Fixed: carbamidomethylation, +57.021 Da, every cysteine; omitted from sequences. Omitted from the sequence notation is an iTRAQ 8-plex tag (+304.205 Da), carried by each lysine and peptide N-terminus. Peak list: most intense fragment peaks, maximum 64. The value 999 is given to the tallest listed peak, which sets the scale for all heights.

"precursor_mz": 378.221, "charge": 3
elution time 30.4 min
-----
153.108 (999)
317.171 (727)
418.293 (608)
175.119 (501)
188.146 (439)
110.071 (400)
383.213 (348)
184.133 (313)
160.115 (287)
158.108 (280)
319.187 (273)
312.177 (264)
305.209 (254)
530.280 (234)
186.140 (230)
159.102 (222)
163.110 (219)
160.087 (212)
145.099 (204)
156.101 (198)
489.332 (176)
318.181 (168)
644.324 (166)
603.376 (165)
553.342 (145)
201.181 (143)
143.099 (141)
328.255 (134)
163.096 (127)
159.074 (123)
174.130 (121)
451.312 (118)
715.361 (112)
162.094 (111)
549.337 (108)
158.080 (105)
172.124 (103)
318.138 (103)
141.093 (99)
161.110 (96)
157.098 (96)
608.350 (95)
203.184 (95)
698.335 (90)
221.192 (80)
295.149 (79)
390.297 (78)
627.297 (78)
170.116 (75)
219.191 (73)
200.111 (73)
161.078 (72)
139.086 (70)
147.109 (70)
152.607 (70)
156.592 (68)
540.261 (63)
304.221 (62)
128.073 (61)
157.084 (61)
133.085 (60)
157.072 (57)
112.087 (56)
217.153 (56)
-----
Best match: LANFAHR - confident, 99%
Calculated mass: 1131.6456 Da
Matched intensity: 32%
Organism: Penaeus vannamei
Observed mass: 1131.641 Da
Order not fixed by the main ion series: none
Annotated peaks: Imm-H (110.071), Imm-R-NH3 (112.087), y(2) 2+ (156.592), y(1) (175.119), y(2)-NH3 (295.149), tag ion (305.209), y(2) (312.177), y(3) (383.213), a(1) (390.297), b(1) (418.293), b(2) (489.332), y(4) (530.280), b(3) (603.376), y(5)-NH3 (627.297), y(5) (644.324), y(6)-NH3 (698.335), y(6) (715.361)

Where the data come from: Species sampled: Penaeus vannamei. Recorded for this sample: material: hepatopancreas; treatment: white spot syndrome virus infection; time: 12 h post infection. The proteins had been digested by trypsin. Run on Q Exactive HF.